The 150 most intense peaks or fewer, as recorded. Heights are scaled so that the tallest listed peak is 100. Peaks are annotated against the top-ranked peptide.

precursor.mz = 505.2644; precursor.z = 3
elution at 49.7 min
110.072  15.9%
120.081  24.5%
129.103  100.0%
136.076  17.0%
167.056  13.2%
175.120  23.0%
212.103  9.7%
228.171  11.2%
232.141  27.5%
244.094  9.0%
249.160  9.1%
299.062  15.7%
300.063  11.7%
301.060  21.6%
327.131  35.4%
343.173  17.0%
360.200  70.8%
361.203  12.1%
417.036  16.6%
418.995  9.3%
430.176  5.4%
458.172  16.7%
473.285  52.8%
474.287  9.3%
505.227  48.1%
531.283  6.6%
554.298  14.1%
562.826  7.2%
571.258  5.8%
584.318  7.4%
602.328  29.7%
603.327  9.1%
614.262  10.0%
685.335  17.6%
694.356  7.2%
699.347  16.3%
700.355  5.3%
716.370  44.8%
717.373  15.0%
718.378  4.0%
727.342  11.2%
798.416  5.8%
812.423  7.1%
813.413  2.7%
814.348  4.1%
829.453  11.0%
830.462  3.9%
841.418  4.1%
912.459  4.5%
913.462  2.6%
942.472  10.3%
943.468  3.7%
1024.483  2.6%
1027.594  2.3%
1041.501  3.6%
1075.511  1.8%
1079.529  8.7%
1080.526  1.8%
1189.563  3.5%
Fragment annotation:
- 175.120: y1
- 232.141: y2
- 360.200: y3
- 473.285: y4
- 602.328: y5
- 716.370: y6
- 829.453: y7
- 1075.511: y9
- 1189.563: y10
- 228.171: b2
- 554.298: b5
- 685.335: b6
- 343.173: b6++
- 798.416: b7
- 912.459: b8
- 1041.501: b9
- 584.318: y5-H2O
- 699.347: y6-NH3
- 812.423: y7-NH3
- 1024.483: b9-NH3
- 212.103: internal PN
- 244.094: internal NE
- 327.131: internal PND
- 458.172: internal PNDM
- 571.258: internal PNDML
- 361.203: y3 M+1
- 474.287: y4 M+1
- 603.327: y5 M+1
- 700.355: y6-NH3 M+1
- 717.373: y6 M+1
- 718.378: y6 M+2
- 830.462: y7 M+1
- 913.462: b8 M+1
Best match: VKPNDMLNELQGR
Estimated confidence: firm, 98%
Alternative assignments: none close
PTMs: none; Formula: C63H108N20O21S; Calculated mass: 1512.7719 Da; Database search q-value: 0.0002; Source protein: ATP-dependent protease ATPase subunit ClpY (PF3D7_0907400, Q8I377); Residues: 792-804; Residues the ladder does not order: V1-K2

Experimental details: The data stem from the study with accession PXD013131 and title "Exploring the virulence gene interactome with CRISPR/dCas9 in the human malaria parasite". The sample was sourced from Plasmodium falciparum 3D7. Conditions of this sample: strain: 3D7. Digestion of the proteins employed trypsin. Acquisition details: instrument Q Exactive HF-X, fragmentation HCD.